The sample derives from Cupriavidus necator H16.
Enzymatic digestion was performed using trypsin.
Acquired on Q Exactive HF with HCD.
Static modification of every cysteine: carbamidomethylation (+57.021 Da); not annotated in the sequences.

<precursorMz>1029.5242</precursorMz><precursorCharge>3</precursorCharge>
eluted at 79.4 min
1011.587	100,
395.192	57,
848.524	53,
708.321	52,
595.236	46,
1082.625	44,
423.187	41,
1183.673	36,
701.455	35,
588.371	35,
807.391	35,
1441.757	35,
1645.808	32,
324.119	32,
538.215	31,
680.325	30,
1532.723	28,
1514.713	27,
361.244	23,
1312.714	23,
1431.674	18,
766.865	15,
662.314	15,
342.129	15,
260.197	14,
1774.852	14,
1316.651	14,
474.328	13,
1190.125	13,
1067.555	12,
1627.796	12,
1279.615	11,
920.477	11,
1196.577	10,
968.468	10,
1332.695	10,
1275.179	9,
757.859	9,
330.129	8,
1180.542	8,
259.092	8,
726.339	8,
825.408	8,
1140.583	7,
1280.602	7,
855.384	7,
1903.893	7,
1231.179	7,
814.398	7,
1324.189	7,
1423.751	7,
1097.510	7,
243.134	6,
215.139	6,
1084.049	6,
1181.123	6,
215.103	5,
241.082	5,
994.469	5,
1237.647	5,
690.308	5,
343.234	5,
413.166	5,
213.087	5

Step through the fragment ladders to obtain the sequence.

The precursor's neutral mass is 3085.551 Da, given m/z 1029.5242 and charge 3+.

From the C-terminus, the y series, with water plus one proton (19.018) as its origin:
y2 260.197: +241.179 = a gap that fits K + L/I (order open)
y3 361.244: +101.047 = T
y4 474.328: +113.084 = L/I
y5 588.371: +114.043 = N
y6 701.455: +113.084 = L/I
y7 848.524: +147.069 = F
y8 1011.587: +163.063 = Y
y9 1082.625: +71.038 = A
y10 1183.673: +101.048 = T
y11 1312.714: +129.041 = E
y12 1441.757: +129.043 = E
The last y ion falls 1644.80 short of MH+, which corresponds to an unread stretch

We read the b series from the N-terminus, starting from a proton (1.007):
b ion 324.119: +323.112 = a gap that fits C(+57.02) + Y (order open)
b ion 423.187: +99.068 = V
b ion 538.215: +115.028 = D
b ion 595.236: +57.021 = G
b ion 708.321: +113.085 = L/I
b ion 807.391: +99.070 = V
b ion 920.477: +113.086 = L/I
b ion 1316.651: +396.174 = an unread stretch
b ion 1431.674: +115.023 = D
b ion 1532.723: +101.049 = T
b ion 1645.808: +113.085 = L/I
b ion 1774.852: +129.044 = E
b ion 1903.893: +129.041 = E

Result: {323.112}VDGLVL{396.174}DTLEETAYFLNLT{241.179}, incomplete where a mass is shown. L = Leu or Ile.

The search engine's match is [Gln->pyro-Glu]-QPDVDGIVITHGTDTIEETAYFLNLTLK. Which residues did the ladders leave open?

[Gln->pyro-Glu]-QPD accounts for the 323.112 gap (calc. 323.112).
THGT accounts for the 396.174 gap (calc. 396.176).
LK accounts for the 241.179 gap (calc. 241.179).
Its calculated mass is 3085.550 Da, and the precursor gives 3085.551.

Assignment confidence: 99%
Marked peaks:
213.087 internal PD
215.103 internal DV
215.139 internal IT
241.082 internal EE-H2O
243.134 internal IE
259.092 internal EE
260.197 y2+
324.119 b3+
330.129 internal DVD
343.234 y3-H2O+
361.244 y3+
395.192 a4+
423.187 b4+
474.328 y4+
538.215 b5+
588.371 y5+
595.236 b6+
680.325 a7+
690.308 b7-H2O+
701.455 y6+
708.321 b7+
757.859 b15-H2O++
766.865 b15++
807.391 b8+
814.398 b16-H2O++
848.524 y7+
920.477 b9+
994.469 b19-NH3++
1011.587 y8+
1082.625 y9+
1084.049 y19++
1140.583 y20++
1181.123 y21-H2O++
1183.673 y10+
1190.125 y21++
1275.179 y23++
1312.714 y11+
1316.651 b13+
1324.189 y24-NH3++
1332.695 y24++
1423.751 y12-H2O+
1431.674 b14+
1441.757 y12+
1514.713 b15-H2O+
1532.723 b15+
1627.796 b16-H2O+
1645.808 b16+
1774.852 b17+
1903.893 b18+